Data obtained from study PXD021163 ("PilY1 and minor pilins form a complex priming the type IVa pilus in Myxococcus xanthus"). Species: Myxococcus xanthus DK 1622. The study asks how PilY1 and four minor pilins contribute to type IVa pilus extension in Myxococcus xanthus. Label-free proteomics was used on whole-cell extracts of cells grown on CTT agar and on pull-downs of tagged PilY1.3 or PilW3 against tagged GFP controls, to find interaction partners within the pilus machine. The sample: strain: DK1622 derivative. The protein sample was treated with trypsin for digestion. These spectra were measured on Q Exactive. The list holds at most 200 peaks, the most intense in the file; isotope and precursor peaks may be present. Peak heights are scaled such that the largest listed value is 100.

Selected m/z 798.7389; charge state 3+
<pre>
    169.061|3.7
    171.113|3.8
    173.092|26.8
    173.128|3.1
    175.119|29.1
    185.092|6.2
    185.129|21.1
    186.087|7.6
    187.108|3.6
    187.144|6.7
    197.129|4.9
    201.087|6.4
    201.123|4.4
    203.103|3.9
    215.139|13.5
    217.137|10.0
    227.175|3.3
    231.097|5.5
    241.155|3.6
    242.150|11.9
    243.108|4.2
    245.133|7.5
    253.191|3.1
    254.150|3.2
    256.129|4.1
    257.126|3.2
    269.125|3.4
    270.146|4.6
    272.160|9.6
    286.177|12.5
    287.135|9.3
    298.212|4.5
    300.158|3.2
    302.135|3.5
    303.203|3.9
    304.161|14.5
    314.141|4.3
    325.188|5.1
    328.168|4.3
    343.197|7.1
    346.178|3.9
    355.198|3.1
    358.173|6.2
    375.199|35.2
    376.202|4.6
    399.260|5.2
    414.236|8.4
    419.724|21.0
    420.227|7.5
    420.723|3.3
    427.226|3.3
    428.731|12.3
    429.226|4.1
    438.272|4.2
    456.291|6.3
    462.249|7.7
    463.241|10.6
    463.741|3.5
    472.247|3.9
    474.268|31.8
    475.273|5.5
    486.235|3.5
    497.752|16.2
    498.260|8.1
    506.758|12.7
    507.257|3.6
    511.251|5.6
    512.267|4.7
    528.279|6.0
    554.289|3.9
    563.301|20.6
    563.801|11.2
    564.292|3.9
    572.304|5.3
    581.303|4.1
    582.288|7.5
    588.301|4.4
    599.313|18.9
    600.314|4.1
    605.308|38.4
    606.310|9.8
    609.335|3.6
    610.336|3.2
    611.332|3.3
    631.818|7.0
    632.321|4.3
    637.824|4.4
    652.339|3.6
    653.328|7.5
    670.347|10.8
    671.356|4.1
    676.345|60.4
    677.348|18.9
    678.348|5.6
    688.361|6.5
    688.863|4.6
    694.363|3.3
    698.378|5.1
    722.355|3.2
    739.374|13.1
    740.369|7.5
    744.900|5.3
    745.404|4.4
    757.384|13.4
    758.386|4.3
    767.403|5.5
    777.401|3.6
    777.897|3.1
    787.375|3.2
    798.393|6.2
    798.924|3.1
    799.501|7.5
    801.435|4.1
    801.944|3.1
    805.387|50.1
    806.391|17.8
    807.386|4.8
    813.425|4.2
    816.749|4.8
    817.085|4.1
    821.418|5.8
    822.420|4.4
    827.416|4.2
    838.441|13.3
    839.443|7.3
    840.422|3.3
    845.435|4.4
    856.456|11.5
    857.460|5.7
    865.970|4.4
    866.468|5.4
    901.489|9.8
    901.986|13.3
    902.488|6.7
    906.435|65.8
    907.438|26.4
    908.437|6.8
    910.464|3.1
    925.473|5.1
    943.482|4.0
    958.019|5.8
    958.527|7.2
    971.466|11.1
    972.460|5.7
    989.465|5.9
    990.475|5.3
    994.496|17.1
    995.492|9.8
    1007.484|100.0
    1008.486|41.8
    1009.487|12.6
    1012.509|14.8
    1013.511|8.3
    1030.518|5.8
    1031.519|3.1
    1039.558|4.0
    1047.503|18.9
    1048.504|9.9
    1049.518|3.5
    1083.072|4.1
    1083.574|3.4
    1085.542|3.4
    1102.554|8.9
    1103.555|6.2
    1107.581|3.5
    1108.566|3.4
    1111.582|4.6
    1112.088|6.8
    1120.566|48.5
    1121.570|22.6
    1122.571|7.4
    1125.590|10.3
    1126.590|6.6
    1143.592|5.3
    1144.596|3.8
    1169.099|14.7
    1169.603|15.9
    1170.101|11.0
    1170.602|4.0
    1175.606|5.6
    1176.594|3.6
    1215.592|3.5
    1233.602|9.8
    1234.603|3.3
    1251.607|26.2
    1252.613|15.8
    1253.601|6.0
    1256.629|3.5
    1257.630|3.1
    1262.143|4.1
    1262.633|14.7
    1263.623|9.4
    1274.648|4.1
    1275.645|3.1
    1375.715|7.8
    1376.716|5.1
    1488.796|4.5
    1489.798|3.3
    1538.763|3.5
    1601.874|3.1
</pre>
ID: TALQNAASVSSLMLTTEAMVAER [near certain, 99%]
Mods: none
Molecular formula: C99H172N28O36S2
Precursor error: +0.8 ppm
Share of listed intensity explained: 63%
Backbone bonds with an ion: 21 of 22
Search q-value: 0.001
Stretches of unproven order: T1-A2
Peak annotations: 171.113 int(VA), 173.092 b(2), 173.128 int(SL-CO), 175.119 y(1), 185.092 int(TT-H2O), 185.129 int(AL), 186.087 int(NA), 187.108 int(SV), 187.144 int(LT-CO), 197.129 int(LT-H2O), 201.087 int(EA), 201.123 int(SL), 203.103 int(TT), 215.139 int(LT), 217.137 int(LM-CO), 231.097 int(TE), 242.150 int(LQ), 243.108 int(QN), 245.133 int(LM), 257.126 int(NAA), 286.177 b(3), 287.135 y(2)-NH3, 300.158 int(VAE), 302.135 int(TEA), 304.161 y(2), 328.168 int(MLT-H2O), 346.178 int(MLT), 358.173 y(3)-NH3, 375.199 y(3), 376.202 y(3) iso1, 414.236 b(4), 474.268 y(4), 475.273 y(4) iso1, 511.251 b(5)-NH3, 528.279 b(5), 581.303 b(6)-H2O, 582.288 b(6)-NH3, 599.313 b(6), 600.314 b(6) iso1, 605.308 y(5), 606.310 y(5) iso1, 652.339 b(7)-H2O, 653.328 b(7)-NH3, 670.347 b(7), 671.356 b(7) iso1, 676.345 y(6), 677.348 y(6) iso1, 678.348 y(6) iso2, 739.374 b(8)-H2O, 757.384 b(8), 758.386 b(8) iso1, 787.375 y(7)-H2O, 805.387 y(7), 806.391 y(7) iso1, 838.441 b(9)-H2O, 839.443 b(9)-H2O iso1, 856.456 b(9), 857.460 b(9) iso1, 906.435 y(8), 907.438 y(8) iso1, 908.437 y(8) iso2, 925.473 b(10)-H2O, 943.482 b(10), 989.465 y(9)-H2O, 990.475 y(9)-H2O iso1, 1007.484 y(9), 1008.486 y(9) iso1, 1009.487 y(9) iso2, 1012.509 b(11)-H2O, 1013.511 b(11)-H2O iso1, 1030.518 b(11), 1031.519 b(11) iso1, 1102.554 y(10)-H2O, 1103.555 y(10)-H2O iso1, 1120.566 y(10), 1121.570 y(10) iso1, 1122.571 y(10) iso2, 1125.590 b(12)-H2O, 1126.590 b(12)-H2O iso1, 1143.592 b(12), 1144.596 b(12) iso1, 1233.602 y(11)-H2O, 1234.603 y(11)-H2O iso1, 1251.607 y(11), 1252.613 y(11) iso1, 1256.629 b(13)-H2O, 1257.630 b(13)-H2O iso1, 1274.648 b(13), 1275.645 b(13) iso1, 1538.763 y(14)